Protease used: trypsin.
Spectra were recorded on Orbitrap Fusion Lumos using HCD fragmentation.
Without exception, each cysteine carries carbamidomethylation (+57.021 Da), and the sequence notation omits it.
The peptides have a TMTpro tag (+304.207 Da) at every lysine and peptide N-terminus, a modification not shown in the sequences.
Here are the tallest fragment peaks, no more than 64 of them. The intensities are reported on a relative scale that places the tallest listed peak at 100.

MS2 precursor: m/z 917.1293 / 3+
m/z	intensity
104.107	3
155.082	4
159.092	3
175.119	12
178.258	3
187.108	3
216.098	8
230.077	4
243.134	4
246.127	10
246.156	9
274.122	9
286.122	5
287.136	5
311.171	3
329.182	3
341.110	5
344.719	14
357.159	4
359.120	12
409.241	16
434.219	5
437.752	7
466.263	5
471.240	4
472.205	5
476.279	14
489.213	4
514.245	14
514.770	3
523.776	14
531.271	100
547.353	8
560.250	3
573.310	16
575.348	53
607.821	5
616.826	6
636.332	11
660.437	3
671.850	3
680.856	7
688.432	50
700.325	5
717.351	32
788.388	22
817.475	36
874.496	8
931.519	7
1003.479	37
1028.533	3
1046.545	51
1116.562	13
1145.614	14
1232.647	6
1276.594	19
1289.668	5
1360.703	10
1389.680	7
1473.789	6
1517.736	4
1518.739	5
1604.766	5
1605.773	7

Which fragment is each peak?
y1 (175.119); y2 (246.156); y4 (434.219); y5 (531.271); y6 (717.351); y7 (788.388); y9 (1003.479); y10 (1116.562); y11 (1276.594); y12 (1389.680); y14 (1517.736); y15 (1604.766); b2 (476.279); b3 (575.348); b4 (688.432); b5 (817.475); b6 (874.496); b7 (931.519); b8 (1046.545); b9 (1145.614); b10 (1232.647); b11 (1289.668); b12 (1360.703); b13 (1473.789); y5-NH3 (514.245); y6-NH3 (700.325); b8-H2O (1028.533); a3 (547.353); a4 (660.437); internal-PG (155.082); internal-VS (187.108); internal-SQ (216.098); internal-GGD (230.077); internal-LE (243.134); internal-LC-CO (246.127); internal-LC (274.122); internal-PGM (286.122); internal-SQA (287.136); internal-ISQ-H2O (311.171); internal-ISQ (329.182); internal-PGMA (357.159); internal-EGGD (359.120); internal-WPGM (472.205); internal-CISQ (489.213); imm. W (159.092); y14 isotope (1518.739); y15 isotope (1605.773)

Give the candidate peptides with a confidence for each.
GNVLEGGDVSGALCISQAWPGMAR, 0.99